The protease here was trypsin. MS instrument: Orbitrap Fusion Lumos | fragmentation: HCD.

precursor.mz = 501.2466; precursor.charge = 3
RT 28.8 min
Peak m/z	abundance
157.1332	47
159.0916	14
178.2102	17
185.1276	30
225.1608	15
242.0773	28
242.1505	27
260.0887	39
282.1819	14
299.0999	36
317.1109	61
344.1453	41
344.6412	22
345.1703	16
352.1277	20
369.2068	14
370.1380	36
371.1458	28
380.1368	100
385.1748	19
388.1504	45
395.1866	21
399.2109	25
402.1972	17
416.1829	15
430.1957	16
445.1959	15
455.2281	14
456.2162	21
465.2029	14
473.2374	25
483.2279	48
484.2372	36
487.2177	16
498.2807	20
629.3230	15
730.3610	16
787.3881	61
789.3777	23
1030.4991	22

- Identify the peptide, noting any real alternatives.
  LATDAGWGTMVSHR
Confidence: near certain

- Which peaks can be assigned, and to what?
  157.13 → a2
159.09 → imm. W
185.13 → b2
399.21 → y3
498.28 → y4
629.32 → y5
730.36 → y6
787.39 → y7
1030.50 → y9

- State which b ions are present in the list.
  b2.

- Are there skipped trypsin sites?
  Zero missed sites.